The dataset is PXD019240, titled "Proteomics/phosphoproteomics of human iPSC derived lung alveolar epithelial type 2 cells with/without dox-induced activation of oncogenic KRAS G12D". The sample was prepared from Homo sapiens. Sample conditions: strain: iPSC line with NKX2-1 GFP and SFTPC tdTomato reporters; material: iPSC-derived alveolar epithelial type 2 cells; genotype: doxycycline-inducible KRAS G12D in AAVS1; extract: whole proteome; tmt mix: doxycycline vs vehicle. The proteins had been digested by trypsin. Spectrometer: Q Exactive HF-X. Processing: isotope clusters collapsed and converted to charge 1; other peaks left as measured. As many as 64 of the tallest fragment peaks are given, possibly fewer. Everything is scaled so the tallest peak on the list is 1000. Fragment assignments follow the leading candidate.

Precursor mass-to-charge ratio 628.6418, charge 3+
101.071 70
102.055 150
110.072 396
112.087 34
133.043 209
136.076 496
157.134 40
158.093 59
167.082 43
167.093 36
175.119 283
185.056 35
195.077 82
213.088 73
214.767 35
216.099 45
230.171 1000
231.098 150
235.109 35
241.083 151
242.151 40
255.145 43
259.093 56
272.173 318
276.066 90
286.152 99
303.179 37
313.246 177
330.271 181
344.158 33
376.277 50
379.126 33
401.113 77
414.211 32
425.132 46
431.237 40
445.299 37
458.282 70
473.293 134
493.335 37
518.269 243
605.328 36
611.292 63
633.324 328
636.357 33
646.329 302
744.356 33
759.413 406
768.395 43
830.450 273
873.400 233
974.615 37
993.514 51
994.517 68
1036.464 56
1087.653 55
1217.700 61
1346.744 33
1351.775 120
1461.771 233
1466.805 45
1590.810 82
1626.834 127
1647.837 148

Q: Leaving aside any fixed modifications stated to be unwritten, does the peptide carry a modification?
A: Yes, the following: carbamidomethylation on C3 and a TMT 6/10/11-plex tag on K5.

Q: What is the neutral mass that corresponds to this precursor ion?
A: Using (m/z − 1.00728) × 3, the mass is 1882.904 Da.

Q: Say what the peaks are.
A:
101.07 imm. Q
102.06 a1
112.09 imm. R-NH3
133.04 imm. C(cam)
136.08 imm. Y
158.09 y1-NH3
175.12 y1
230.17 cleaved tag
231.10 a2
241.08 b2-H2O
259.09 b2
286.15 y2-NH3
303.18 y2
344.16 int. QSQ
401.11 b3-H2O
414.21 y3-NH3
431.24 y3
518.27 y4
611.29 b8-NH3 2+
633.32 int. C[Carbamidomethyl]DK[TMT6plex]
636.36 int. DK[TMT6plex]Y
646.33 y5
759.41 y6
830.45 y7
873.40 b5-H2O
993.51 y8
1036.46 b6-H2O

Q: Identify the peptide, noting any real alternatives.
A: EEC[Carbamidomethyl]DK[TMT6plex]YALQSQQR
Probability: 0.99
Lower-ranked matches: none found

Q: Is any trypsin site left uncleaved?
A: n = 1; after K5.

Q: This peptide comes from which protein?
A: 3-ketoacyl-CoA thiolase, mitochondrial (ACAA2, P42765), residues 177 to 189.

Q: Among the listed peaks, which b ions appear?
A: b2.

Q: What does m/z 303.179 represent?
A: Peak m/z 303.179 -> y2: the last 2 residues (QR), charge 1+.